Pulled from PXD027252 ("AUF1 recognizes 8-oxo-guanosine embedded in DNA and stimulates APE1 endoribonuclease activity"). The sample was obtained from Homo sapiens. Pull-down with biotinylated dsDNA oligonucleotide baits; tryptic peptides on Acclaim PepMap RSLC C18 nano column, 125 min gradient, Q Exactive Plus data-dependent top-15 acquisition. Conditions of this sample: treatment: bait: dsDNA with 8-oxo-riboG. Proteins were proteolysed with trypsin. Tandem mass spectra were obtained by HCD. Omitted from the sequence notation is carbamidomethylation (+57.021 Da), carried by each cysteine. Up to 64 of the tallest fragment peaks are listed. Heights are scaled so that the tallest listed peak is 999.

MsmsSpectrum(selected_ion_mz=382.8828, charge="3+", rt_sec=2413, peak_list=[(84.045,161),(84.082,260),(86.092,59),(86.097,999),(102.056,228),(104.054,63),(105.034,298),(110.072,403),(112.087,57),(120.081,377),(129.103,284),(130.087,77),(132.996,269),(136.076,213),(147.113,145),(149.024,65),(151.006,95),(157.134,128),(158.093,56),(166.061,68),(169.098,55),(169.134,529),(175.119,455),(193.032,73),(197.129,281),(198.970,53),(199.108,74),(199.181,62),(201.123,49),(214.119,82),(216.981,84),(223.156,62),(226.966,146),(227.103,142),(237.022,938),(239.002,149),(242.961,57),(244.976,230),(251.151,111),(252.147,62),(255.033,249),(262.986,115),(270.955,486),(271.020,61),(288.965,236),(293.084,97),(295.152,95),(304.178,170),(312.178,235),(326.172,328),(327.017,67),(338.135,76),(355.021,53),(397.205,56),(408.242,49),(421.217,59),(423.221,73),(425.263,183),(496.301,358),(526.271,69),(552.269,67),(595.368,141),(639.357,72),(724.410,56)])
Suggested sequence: PVEPEVAIHR
ID confidence: 99%
PTMs: none | Elemental formula: C51H83N15O15 | Matched intensity: 41% | Bond coverage: 8 of 9 | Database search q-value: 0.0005 | Protein's organism: Homo sapiens | Measured neutral mass: 1145.627 Da | Termini: one end was not made by the enzyme
Annotated peaks: 175.119 -> y1, 312.178 -> y2, 425.263 -> y3, 496.301 -> y4, 595.368 -> y5, 724.410 -> y6, 197.129 -> b2, 326.172 -> b3, 423.221 -> b4, 552.269 -> b5, 158.093 -> y1-NH3, 295.152 -> y2-NH3, 169.134 -> a2, 84.045 -> imm E-H2O, 86.097 -> imm L/I, 102.056 -> imm E, 110.072 -> imm H, 112.087 -> imm R-NH3